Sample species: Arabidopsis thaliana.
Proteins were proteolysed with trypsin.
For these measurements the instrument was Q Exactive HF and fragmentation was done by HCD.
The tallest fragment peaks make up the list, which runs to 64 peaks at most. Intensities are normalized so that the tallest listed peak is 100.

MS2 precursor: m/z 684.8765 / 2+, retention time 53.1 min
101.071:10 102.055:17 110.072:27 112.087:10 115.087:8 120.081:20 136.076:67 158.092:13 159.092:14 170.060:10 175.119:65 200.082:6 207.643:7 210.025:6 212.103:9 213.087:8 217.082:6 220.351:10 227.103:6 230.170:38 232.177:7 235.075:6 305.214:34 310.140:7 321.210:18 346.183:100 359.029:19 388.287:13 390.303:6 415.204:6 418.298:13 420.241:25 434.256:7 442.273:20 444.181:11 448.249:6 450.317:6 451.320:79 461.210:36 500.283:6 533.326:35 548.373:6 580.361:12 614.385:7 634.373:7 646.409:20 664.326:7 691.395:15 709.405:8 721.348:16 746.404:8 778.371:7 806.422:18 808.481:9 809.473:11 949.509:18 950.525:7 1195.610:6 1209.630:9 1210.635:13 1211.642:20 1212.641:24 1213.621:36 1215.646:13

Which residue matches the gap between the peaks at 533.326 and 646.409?
Peak-to-peak difference 113.083; matches leucine or isoleucine (L/I), residue mass 113.084.

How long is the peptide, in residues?
Length: 9 residues.

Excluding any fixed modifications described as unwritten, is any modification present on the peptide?
Yes, it carries a TMTpro tag on the N-terminus and deamidation on N6.

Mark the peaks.
175.119 (y1 +R), 346.183 (y3 +GN), 461.210 (y4 +N[Deamidated]), 949.509 (y8), 420.241 (b1 +[TMTpro]-D), 533.326 (b2 +I), 646.409 (b3 +I), 809.473 (b4 +Y), 158.092 (y1-NH3), 444.181 (y4-NH3), 112.087 (R-NH3 immonium), 136.076 (Y immonium), 305.214 (whole tag)

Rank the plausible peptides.
1) [TMTpro]-DIIYVN[Deamidated]GNR | highly likely

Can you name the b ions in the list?
b1, b2, b3 and b4.

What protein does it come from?
Putative ribosomal large subunit pseudouridine synthase SVR1, chloroplastic (SVR1, Q8L960), residues 205 to 213.

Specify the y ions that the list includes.
y1, y3, y4 and y8.